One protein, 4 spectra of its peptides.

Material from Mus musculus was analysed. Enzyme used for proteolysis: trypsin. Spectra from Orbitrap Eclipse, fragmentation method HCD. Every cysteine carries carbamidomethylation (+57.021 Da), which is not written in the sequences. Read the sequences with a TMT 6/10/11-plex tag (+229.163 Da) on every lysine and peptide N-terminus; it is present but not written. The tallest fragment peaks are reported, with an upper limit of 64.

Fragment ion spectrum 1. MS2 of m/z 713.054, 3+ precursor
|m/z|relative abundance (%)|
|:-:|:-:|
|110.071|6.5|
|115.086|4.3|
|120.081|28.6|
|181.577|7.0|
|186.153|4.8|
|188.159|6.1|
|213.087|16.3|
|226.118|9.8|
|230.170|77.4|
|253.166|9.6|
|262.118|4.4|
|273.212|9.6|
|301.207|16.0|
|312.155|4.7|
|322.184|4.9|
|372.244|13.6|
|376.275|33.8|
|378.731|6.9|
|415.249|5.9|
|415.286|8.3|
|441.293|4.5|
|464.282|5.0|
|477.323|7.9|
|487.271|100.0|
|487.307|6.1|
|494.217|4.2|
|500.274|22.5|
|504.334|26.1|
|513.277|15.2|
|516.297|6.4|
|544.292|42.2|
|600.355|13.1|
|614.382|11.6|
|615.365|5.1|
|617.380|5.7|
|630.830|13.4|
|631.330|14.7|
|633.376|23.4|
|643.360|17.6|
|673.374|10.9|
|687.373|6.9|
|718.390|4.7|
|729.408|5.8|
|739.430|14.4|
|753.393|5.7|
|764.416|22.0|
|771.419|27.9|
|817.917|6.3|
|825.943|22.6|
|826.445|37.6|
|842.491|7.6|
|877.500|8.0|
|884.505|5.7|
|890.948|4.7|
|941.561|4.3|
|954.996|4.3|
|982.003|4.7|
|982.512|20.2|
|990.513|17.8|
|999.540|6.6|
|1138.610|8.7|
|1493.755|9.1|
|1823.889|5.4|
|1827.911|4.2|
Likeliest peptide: AADLRQDFNLMEQK 99%
Fragment assignments:
b3: 487.271
intact tag: 230.170
y11++ M+1: 826.445
y1: 376.275
Imm-F: 120.081
y2: 504.334
y3: 633.376
y11++: 825.943
b7++: 500.274
y4: 764.416
b7-NH3: 982.512
b1: 301.207
int(DLRQ): 513.277
b9++ M+1: 631.330
b5-NH3: 739.430
b2: 372.244
b9++: 630.830
b4: 600.355
a1: 273.212
y7: 1138.610
y5: 877.500
b5++: 378.731
b10++: 687.373
b7: 999.540
y2-NH3: 487.307
y3-H2O: 615.365
int(FN): 262.118
Probable co-eluting peptide: GGAEVQIFAPDVPQMHVIDHTK [z=4] - b3 415.249, y2 477.323, b4 544.292, y3 614.382, b5 643.360, y4 729.408, b6 771.419, y5 842.491, b7 884.505, y6 941.561

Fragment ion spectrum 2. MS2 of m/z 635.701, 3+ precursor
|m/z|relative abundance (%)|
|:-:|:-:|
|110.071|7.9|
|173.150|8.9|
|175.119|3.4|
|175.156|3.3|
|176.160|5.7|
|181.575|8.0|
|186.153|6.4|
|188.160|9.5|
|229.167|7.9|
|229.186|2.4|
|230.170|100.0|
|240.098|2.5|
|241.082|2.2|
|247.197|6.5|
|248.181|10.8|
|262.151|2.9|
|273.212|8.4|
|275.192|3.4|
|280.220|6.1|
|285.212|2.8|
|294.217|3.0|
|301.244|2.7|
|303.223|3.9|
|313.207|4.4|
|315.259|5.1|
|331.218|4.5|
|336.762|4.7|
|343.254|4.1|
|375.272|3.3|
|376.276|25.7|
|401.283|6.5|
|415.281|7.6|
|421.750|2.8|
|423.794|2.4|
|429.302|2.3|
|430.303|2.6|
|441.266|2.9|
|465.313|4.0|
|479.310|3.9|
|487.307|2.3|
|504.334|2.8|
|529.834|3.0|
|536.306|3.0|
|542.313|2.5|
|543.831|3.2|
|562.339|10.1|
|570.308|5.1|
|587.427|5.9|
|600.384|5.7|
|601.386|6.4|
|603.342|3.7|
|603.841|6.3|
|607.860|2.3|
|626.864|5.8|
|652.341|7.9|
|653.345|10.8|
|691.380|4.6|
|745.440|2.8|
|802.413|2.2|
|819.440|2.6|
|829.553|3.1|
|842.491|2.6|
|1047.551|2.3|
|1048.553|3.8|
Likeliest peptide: KLEQEQEGEK 99%
Fragment assignments:
intact tag: 230.170
y1: 376.276
y3: 562.339
b3++: 415.281
b1: 587.427
y4: 691.380
b4++: 479.310
b5++: 543.831
b3: 829.553
b1++: 294.217
y5: 819.440
b6++: 607.860
y2-H2O: 487.307
y5-NH3: 802.413

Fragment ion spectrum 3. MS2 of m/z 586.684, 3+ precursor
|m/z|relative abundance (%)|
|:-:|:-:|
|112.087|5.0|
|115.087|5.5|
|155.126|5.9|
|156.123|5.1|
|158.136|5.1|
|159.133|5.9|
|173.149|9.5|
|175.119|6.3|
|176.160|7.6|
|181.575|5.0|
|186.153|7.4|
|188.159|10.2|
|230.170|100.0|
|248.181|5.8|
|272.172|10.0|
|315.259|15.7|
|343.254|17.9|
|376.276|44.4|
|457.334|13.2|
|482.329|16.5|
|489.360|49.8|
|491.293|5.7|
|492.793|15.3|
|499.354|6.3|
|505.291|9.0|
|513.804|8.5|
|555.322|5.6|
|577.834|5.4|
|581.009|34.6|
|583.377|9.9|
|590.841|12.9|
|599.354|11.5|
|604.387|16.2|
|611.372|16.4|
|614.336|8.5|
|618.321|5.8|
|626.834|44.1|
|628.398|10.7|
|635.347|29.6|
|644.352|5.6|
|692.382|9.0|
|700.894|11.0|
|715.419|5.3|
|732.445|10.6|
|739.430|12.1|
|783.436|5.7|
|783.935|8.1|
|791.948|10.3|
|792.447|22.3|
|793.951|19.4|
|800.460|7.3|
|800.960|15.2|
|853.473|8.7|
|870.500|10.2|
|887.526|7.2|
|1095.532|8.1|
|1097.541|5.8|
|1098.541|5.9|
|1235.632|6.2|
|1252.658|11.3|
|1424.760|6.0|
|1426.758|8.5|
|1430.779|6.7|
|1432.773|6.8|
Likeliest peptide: IREQNRQDIK 99%
Fragment assignments:
intact tag: 230.170
y2: 489.360
y1: 376.276
b8-NH3++: 626.834
p-NH3+++: 581.009
b8++: 635.347
b1: 343.254
b2-NH3: 482.329
b3-NH3: 611.372
y3: 604.387
a1: 315.259
y6-H2O++: 492.793
b4-NH3: 739.430
b8-NH3: 1252.658
b3: 628.398
y4: 732.445
b5: 870.500
b6-NH3++: 505.291
b5-NH3: 853.473
b6++: 513.804
b2: 499.354
b7++: 577.834
y4-NH3: 715.419
Imm-R-NH3: 112.087

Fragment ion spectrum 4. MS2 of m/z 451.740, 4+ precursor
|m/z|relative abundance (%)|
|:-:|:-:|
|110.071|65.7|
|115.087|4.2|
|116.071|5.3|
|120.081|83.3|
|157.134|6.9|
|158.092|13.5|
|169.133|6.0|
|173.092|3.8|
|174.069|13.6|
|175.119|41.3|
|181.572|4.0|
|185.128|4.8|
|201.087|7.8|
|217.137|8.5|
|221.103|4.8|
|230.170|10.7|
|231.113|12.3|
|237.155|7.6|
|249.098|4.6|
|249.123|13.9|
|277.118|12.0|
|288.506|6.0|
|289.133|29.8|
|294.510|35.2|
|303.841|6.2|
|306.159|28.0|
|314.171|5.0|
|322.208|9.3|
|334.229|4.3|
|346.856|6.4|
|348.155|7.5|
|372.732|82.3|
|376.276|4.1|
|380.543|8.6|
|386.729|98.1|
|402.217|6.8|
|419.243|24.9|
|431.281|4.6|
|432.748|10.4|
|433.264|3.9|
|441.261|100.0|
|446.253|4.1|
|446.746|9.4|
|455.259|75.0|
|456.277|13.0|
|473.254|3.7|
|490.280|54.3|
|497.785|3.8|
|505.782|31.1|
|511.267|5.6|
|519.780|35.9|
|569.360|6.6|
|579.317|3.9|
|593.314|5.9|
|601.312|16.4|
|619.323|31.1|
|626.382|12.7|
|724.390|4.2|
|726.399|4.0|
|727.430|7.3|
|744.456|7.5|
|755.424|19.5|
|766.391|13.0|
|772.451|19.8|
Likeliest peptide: SRLGEHEFEALMR 99%
Fragment assignments:
b5++: 386.729
Imm-F: 120.081
b6++: 455.259
Imm-H: 110.071
y4: 490.280
y1: 175.119
b7++: 519.780
y5: 619.323
y2-NH3: 289.133
y2: 306.159
y3: 419.243
b5: 772.451
b5-NH3: 755.424
y5-H2O: 601.312
int(EF-CO): 249.123
y1-NH3: 158.092
y6: 766.391
b2-NH3: 456.277
b4-NH3: 626.382
int(EF): 277.118
intact tag: 230.170
b6-NH3++: 446.746
b4++: 322.208
int(EA): 201.087
b2++: 237.155
int(FEA): 348.155
a5: 744.456
int(AL-CO): 157.134
y3-NH3: 402.217
b3-NH3: 569.360
b7+++: 346.856
b6+++: 303.841
b8++: 593.314
b7-NH3++: 511.267
int(EAL): 314.171
int(AL): 185.128
b6-H2O++: 446.253
int(EA-CO): 173.092
y4-NH3: 473.254

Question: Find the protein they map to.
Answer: Beta-adducin (Add2, Q9QYB8).

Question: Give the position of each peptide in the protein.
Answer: AADLRQDFNLMEQK (38-51), SRLGEHEFEALMR (358-370), IREQNRQDIK (502-511), KLEQEQEGEK (576-585).

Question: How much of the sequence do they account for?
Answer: 47/725 residues (6%).